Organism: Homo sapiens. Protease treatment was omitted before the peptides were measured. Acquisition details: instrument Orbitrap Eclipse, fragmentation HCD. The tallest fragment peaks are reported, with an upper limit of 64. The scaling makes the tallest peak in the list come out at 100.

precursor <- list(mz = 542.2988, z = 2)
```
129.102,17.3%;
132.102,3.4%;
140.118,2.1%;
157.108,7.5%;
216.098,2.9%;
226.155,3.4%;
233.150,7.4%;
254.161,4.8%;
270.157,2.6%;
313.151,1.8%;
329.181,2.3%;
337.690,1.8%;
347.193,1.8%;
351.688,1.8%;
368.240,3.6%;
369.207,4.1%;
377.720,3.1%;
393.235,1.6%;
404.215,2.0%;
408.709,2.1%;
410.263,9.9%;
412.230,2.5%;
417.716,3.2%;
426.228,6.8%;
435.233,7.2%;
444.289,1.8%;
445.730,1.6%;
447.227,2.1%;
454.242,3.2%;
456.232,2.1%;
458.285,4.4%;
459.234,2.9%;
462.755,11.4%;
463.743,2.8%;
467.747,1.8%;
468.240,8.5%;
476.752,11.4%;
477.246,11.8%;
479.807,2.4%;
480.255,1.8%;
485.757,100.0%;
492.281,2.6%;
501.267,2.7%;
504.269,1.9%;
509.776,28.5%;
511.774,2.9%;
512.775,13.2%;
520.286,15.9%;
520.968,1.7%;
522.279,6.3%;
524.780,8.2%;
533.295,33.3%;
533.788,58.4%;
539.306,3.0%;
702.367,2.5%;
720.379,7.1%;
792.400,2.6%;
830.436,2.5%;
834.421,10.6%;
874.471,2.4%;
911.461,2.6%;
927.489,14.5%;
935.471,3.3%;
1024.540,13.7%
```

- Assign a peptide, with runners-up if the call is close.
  {"RPREPTNTI": "99%"}

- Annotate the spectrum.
  132.102 y1 | 216.098 internal TN | 233.150 y2 | 254.161 b2 | 270.157 b4 2+ | 313.151 internal PTN | 329.181 y3-H2O | 347.193 y3 | 369.207 b6 2+ | 393.235 b3-NH3 | 410.263 b3 | 417.716 b7-NH3 2+ | 426.228 b7 2+ | 467.747 b8-H2O 2+ | 468.240 b8-NH3 2+ | 476.752 b8 2+ | 480.255 internal PREP | 522.279 b4-NH3 | 533.295 p-H2O 2+ | 533.788 p-NH3 2+ | 539.306 b4 | 720.379 b6-NH3 | 830.436 y7 | 834.421 b7-NH3 | 927.489 y8 | 935.471 b8-NH3

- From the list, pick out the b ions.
  b2, b3, b4, b6, b7 and b8.